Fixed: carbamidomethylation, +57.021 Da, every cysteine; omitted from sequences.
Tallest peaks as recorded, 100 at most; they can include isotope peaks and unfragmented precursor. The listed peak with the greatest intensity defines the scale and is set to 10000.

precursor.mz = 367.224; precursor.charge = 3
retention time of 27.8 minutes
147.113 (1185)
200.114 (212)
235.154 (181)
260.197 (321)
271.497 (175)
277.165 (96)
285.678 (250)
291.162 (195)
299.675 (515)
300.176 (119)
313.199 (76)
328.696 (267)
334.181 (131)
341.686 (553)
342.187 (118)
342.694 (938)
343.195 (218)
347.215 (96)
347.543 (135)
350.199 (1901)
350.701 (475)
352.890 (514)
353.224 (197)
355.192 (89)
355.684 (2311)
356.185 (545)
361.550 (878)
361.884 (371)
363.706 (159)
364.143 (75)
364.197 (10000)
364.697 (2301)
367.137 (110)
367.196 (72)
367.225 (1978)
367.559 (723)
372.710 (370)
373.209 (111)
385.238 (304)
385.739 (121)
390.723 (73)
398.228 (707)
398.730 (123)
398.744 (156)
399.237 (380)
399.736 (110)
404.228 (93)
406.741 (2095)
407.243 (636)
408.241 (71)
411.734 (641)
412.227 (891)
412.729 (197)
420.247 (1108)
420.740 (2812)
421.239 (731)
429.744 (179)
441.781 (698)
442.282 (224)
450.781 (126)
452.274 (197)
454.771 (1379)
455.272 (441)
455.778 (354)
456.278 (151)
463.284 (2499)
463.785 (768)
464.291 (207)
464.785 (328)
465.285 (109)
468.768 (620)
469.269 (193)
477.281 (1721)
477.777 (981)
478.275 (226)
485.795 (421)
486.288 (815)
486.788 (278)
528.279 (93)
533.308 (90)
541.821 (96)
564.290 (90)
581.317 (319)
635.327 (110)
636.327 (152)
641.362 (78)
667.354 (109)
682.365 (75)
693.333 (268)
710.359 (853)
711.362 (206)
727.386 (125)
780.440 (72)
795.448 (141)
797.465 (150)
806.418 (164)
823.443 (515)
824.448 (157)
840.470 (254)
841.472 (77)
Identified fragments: 147.113 = y1 | 260.197 = y2 | 450.781 = y7^2 | 200.114 = b1 | 313.199 = b2 | 235.154 = b3^2 | 299.675 = b4^2 | 727.386 = b5 | 364.197 = b5^2 | 840.470 = b6 | 420.740 = b6^2 | 477.281 = b7^2 | 452.274 = b3-NH3 | 581.317 = b4-NH3 | 291.162 = b4-NH3^2 | 710.359 = b5-NH3 | 355.192 = b5-H2O^2 | 355.684 = b5-NH3^2 | 823.443 = b6-NH3 | 411.734 = b6-H2O^2 | 412.227 = b6-NH3^2 | 468.768 = b7-NH3^2 | 361.550 = precursor-NH3^3 | 367.225 = precursor^3 | 399.237 = internal LRE | 528.279 = internal LREE | 300.176 = b4^2 isotope | 356.185 = b5-NH3^2 isotope | 361.884 = precursor-NH3^3 isotope | 364.697 = b5^2 isotope | 367.559 = precursor^3 isotope | 412.729 = b6-NH3^2 isotope | 421.239 = b6^2 isotope | 469.269 = b7-NH3^2 isotope | 711.362 = b5-NH3 isotope | 824.448 = b6-NH3 isotope | 841.472 = b6 isotope
ID: (carb)-RLREEILK - 90%
Mods: carbamylation on the N-terminus
Cleavages seen: 7 of 7

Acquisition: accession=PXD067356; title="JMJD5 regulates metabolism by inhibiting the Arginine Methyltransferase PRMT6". Species in the dataset: Homo sapiens and Mus musculus. Experimental condition: genotype: JMJD5 wild type. Proteins were subjected to digestion with trypsin. The peptide ions were fragmented by HCD; the mass spectrometer was Orbitrap Fusion Lumos.